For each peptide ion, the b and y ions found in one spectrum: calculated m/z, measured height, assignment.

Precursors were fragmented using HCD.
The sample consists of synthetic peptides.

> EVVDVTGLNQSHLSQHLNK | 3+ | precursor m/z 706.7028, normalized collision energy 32
147.1128,6 <y1>
229.1183,61 <b2>
261.1557,36 <y2>
328.1867,7 <b3>
374.2398,13 <y3>
443.2137,18 <b4>
488.7698,2 <y8(2+)>
511.2987,13 <y4>
532.2858,1 <y9(2+)>
542.2820,2 <b5>
596.3151,4 <y10(2+)>
639.3573,6 <y5>
653.3365,19 <y11(2+)>
696.8595,2 <b13(2+)>
700.3512,4 <b7>
709.8786,13 <y12(2+)>
726.3893,22 <y6>
738.3893,62 <y13(2+)>
788.9131,100 <y14(2+)>
838.4474,65 <y15(2+)>
872.9343,4 <b16(2+)>
895.9608,52 <y16(2+)>
945.4951,41 <y17(2+)>
976.5323,13 <y8>
1063.5643,14 <y9>
1191.6229,5 <y10>
1305.6658,8 <y11>
1475.7714,2 <y13>
1576.8190,1 <y14>

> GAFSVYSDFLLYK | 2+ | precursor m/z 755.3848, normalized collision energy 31
129.0659,5 <b2>
147.1128,14 <y1>
276.1343,17 <b3>
310.1761,20 <y2>
363.1663,17 <b4>
423.2602,22 <y3>
462.2347,5 <b5>
524.7711,2 <y8(2+)>
536.3442,7 <y4>
683.4127,12 <y5>
726.8741,4 <y12(2+)>
798.4396,11 <y6>
885.4716,40 <y7>
1048.5350,100 <y8>
1147.6034,23 <y9>
1234.6354,30 <y10>
1381.7039,2 <y11>

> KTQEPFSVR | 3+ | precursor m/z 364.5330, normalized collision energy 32
175.1190,56 <y1>
181.1133,1 <y3(2+)>
230.1499,6 <b2>
274.1874,13 <y2>
303.1739,4 <y5(2+)>
358.2085,12 <b3>
361.2194,100 <y3>
487.2511,23 <b4>
508.2878,45 <y4>
584.3038,6 <b5>
605.3406,21 <y5>

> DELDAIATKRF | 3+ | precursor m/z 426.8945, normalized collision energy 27
166.0863,5 <y1>
245.0768,39 <b2>
276.1686,2 <y4(2+)>
311.6872,13 <y5(2+)>
322.1874,3 <y2>
358.1609,2 <b3>
368.2292,18 <y6(2+)>
403.7478,37 <y7(2+)>
450.2823,6 <y3>
461.2613,83 <y8(2+)>
517.8033,100 <y9(2+)>
544.2249,1 <b5>
551.3300,22 <y4>
582.3246,6 <y10(2+)>
622.3671,63 <y5>
735.4512,13 <y6>
806.4883,10 <y7>
921.5153,7 <y8>

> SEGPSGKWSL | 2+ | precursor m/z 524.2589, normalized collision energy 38
132.1019,44 <y1>
217.0819,100 <b2>
219.1339,34 <y2>
274.1034,18 <b3>
322.1559,4 <b7(2+)>
387.7109,42 <y7(2+)>
405.2133,12 <y3>
416.2216,2 <y8(2+)>
533.3082,13 <y4>
590.3297,27 <y5>
643.3046,14 <b7>
677.3617,51 <y6>
774.4145,17 <y7>
829.3839,9 <b8>
831.4359,27 <y8>
916.4159,3 <b9>

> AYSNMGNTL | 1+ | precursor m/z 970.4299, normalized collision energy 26
235.1077,21 <b2>
436.1827,43 <b4>
535.2545,64 <y5>
567.2231,100 <b5>
624.2446,47 <b6>
649.2974,32 <y6>
736.3294,47 <y7>
738.2875,40 <b7>
839.3352,90 <b8>

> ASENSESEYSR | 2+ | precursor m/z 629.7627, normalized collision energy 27
159.0764,28 <b2>
175.1190,10 <y1>
262.1510,27 <y2>
288.1190,11 <b3>
402.1619,12 <b4>
425.2143,36 <y3>
486.2069,8 <y8(2+)>
489.1940,13 <b5>
550.7281,14 <y9(2+)>
554.2569,25 <y4>
594.2442,13 <y10(2+)>
618.2366,5 <b6>
641.2889,100 <y5>
770.3315,58 <y6>
857.3635,85 <y7>
971.4065,83 <y8>
1084.4065,8 <b10>
1100.4491,26 <y9>
1187.4811,3 <y10>

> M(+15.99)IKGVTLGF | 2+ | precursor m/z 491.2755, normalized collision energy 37
166.0863,100 <y1>
223.1077,53 <y2>
261.1267,9 <b2>
336.1918,1 <y3>
389.2217,4 <b3>
446.2432,8 <b4>
545.3116,9 <b5>
646.3593,16 <b6>
721.4243,2 <y7>
759.4433,2 <b7>
816.4648,2 <b8>

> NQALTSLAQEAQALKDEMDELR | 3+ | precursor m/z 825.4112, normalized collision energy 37
175.1190,18 <y1>
243.1088,100 <b2>
288.2030,25 <y2>
314.1459,71 <b3>
417.2456,30 <y3>
427.2299,7 <b4>
518.2424,3 <y8(2+)>
532.2725,6 <y4>
610.3030,2 <y10(2+)>
663.3130,13 <y5>
709.8508,10 <y12(2+)>
774.3721,6 <y13(2+)>
792.3557,33 <y6>
838.4014,8 <y14(2+)>
873.9200,26 <y15(2+)>
907.3826,40 <y7>
930.4620,12 <y16(2+)>
973.9780,17 <y17(2+)>
1024.5018,21 <y18(2+)>
1035.4775,43 <y8>
1081.0439,8 <y19(2+)>
1116.5625,7 <y20(2+)>
1148.5616,40 <y9>
1219.5988,38 <y10>
1347.6573,20 <y11>
1418.6945,26 <y12>
1547.7369,18 <y13>
1675.7955,3 <y14>
1746.8326,8 <y15>

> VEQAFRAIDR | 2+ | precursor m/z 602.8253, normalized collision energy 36
175.1190,100 <y1>
229.1183,20 <b2>
290.1459,8 <y2>
315.6877,1 <y5(2+)>
357.1768,14 <b3>
389.2219,2 <y6(2+)>
403.2299,7 <y3>
424.7405,5 <y7(2+)>
428.2140,6 <b4>
474.2671,21 <y4>
488.7698,46 <y8(2+)>
553.2911,10 <y9(2+)>
575.2824,2 <b5>
731.3835,7 <b6>
802.4206,15 <b7>
915.5047,5 <b8>
1030.5316,58 <b9>

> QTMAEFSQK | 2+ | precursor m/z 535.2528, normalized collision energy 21
147.1128,21 <y1>
230.1135,31 <b2>
275.1714,8 <y2>
355.1794,5 <y6(2+)>
361.1540,5 <b3>
362.2034,41 <y3>
420.6996,38 <y7(2+)>
509.2718,100 <y4>
638.3144,87 <y5>
709.3515,90 <y6>
840.3920,62 <y7>
923.3928,5 <b8>
941.4397,10 <y8>

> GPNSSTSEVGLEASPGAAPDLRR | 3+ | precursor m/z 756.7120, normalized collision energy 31
155.0815,31 <b2>
175.1190,21 <y1>
222.6557,8 <y3(2+)>
269.1244,15 <b3>
328.6956,5 <y5(2+)>
356.1565,11 <b4>
428.2434,3 <y8(2+)>
443.1885,3 <b5>
444.3041,30 <y3>
476.7698,21 <y9(2+)>
520.2858,11 <y10(2+)>
555.8044,25 <y11(2+)>
620.3256,11 <y12(2+)>
676.8677,10 <y13(2+)>
705.3784,77 <y14(2+)>
754.9126,48 <y15(2+)>
819.4339,31 <y16(2+)>
862.9500,77 <y17(2+)>
913.4738,100 <y18(2+)>
952.5323,5 <y9>
956.9898,84 <y19(2+)>
1000.5058,93 <y20(2+)>
1039.5643,7 <y10>
1057.5272,66 <y21(2+)>
1110.6014,3 <y11>

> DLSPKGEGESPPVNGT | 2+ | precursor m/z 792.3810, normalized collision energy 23
229.1183,10 <b2>
291.1299,19 <y3>
316.1503,14 <b3>
487.2511,12 <y5>
549.2591,9 <b11(2+)>
584.3038,100 <y6>
597.7855,10 <b12(2+)>
634.8095,38 <y13(2+)>
647.3197,10 <b13(2+)>
671.3359,20 <y7>
678.3255,29 <y14(2+)>
704.3412,22 <b14(2+)>
727.3621,12 <b7>
732.8519,34 <b15(2+)>
784.3835,12 <b8>
857.4000,4 <y9>
913.4261,24 <b9>
1000.4582,74 <b10>
1043.4640,3 <y11>
1097.5110,6 <b11>
1268.6117,6 <y13>
1293.6321,33 <b13>

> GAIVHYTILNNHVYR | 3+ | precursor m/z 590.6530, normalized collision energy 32
129.0659,4 <b2>
175.1190,18 <y1>
242.1499,76 <b3>
287.6584,24 <y4(2+)>
338.1823,36 <y2>
341.2183,8 <b4>
344.6799,10 <y5(2+)>
371.6978,3 <b7(2+)>
401.7014,15 <y6(2+)>
437.2507,45 <y3>
458.2434,22 <y7(2+)>
478.2773,23 <b5>
514.7855,14 <y8(2+)>
565.3093,30 <y9(2+)>
574.3096,34 <y4>
641.3406,14 <b6>
646.8409,59 <y10(2+)>
667.3542,4 <b12(2+)>
688.3525,31 <y5>
715.3704,100 <y11(2+)>
716.8884,2 <b13(2+)>
742.3882,29 <b7>
764.9046,20 <y12(2+)>
802.3954,62 <y6>
821.4467,4 <y13(2+)>
855.4723,21 <b8>
915.4796,42 <y7>
968.5564,9 <b9>
1028.5636,16 <y8>
1082.5994,6 <b10>
1129.6113,46 <y9>
1196.6422,7 <b11>
1292.6746,28 <y10>